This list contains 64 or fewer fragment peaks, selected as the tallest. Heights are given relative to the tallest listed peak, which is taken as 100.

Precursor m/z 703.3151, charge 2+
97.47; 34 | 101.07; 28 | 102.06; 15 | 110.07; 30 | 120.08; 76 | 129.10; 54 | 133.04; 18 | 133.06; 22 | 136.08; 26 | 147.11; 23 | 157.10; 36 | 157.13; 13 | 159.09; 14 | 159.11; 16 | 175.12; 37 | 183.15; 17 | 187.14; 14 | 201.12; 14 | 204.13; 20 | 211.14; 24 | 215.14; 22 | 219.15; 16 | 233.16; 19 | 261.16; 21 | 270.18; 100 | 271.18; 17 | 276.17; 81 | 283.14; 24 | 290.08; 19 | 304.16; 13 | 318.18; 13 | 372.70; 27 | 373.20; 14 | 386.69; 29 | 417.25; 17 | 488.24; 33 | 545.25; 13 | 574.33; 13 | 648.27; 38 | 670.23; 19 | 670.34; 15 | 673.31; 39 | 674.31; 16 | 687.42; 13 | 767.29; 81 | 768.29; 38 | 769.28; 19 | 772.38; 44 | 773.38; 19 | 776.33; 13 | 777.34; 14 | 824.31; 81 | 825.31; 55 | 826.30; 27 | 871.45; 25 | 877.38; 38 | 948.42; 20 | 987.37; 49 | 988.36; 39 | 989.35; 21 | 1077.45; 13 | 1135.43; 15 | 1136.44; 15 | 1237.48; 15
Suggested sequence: unknown
Neutral mass: 1404.616 Da

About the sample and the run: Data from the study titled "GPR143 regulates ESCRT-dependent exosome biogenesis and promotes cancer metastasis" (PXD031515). Sample from Homo sapiens. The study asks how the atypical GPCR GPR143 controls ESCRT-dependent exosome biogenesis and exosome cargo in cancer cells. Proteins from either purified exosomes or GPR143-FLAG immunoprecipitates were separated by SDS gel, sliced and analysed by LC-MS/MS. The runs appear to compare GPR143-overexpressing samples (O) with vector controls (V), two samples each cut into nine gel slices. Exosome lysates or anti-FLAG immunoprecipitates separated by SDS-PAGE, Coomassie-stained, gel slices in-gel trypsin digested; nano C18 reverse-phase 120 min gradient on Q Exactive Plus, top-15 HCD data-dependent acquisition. Expect fragment mass errors of up to 0.5 m/z.